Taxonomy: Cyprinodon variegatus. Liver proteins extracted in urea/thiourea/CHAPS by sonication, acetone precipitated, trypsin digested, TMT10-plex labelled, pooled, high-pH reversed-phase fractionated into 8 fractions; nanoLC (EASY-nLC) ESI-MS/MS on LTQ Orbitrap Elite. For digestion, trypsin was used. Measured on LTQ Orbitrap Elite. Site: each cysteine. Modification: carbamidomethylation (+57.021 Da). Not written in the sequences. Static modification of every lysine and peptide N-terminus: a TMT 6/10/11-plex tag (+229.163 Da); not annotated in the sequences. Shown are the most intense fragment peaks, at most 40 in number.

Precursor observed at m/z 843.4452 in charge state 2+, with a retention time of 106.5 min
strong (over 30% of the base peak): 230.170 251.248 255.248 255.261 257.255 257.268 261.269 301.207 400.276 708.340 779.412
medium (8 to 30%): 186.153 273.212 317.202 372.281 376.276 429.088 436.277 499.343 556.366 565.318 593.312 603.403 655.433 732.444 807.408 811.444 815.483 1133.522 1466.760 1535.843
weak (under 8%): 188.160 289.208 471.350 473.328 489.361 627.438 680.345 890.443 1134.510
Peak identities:
376.28  y1
489.36  y2
603.40  y3
732.44  y4
317.20  b1
593.31  b3
708.34  b4
807.41  b5
471.35  y2-H2O
815.48  y5-CH4SO
890.44  b6-CH4SO
289.21  a1
436.28  a2
565.32  a3
680.35  a4
779.41  a5
811.44  p-CH4SO^2
230.17  whole tag
Possible peptides:
  SFEDVM(+15.99)ENIK: 99%
Modified residues: oxidation on M6
Elemental formula: C68[13C]8H122N14[15N]2O24S
Calculated mass: 1684.8748 Da
Error: +0.6 ppm
Intensity explained: 35%
Cleavages seen: 8 of 9
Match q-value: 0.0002
Measured neutral mass: 1684.876 Da